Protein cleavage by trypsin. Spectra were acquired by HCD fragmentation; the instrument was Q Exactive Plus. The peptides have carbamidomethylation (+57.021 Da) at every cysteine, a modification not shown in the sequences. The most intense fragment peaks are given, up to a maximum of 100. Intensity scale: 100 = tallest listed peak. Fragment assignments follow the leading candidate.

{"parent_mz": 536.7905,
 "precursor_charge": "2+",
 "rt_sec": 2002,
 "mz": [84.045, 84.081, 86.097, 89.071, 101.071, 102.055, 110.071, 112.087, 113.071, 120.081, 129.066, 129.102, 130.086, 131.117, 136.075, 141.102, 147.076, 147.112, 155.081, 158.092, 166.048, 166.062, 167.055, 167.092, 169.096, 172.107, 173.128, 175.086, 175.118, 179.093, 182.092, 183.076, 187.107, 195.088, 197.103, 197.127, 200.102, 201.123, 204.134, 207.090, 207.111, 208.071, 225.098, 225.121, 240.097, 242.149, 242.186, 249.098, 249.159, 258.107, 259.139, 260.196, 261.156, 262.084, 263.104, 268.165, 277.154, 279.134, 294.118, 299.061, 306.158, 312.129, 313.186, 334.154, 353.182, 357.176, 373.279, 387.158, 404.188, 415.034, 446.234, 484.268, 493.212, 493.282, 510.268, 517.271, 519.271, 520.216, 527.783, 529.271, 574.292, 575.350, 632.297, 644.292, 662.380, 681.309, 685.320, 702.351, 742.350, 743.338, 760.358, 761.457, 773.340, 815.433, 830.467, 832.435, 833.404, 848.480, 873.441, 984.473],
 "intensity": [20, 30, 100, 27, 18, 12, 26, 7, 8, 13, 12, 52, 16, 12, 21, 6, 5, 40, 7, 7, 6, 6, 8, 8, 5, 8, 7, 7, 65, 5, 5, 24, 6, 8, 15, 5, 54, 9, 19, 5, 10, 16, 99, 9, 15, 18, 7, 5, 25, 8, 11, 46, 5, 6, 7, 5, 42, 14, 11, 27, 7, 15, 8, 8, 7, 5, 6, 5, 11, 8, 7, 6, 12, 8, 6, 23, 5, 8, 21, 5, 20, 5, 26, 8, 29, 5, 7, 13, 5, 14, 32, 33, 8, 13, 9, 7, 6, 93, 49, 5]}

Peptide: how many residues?
The peptide is 10 residues long.

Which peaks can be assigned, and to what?
  86.097 Imm-L/I
  225.098 b2
  848.480 y8
  175.118 y1
  662.380 y6
  110.071 Imm-H
  527.783 precursor-H2O(2+)
  197.103 a2
  312.129 b3
  294.118 b3-H2O
  830.467 y8-H2O
  158.092 y1-NH3
  112.087 Imm-R-NH3
  484.268 y9-H2O(2+)
  207.090 b2-H2O
  575.350 y5

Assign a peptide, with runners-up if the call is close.
SHSVSSSILR (0.99)
Another precursor seems to contribute: AQLQDLNDR/2 at m/z 536.77, with b2 200.102, b3 313.186, y3 404.188, y4 517.271, y5 632.297, y6 760.358, y7 873.441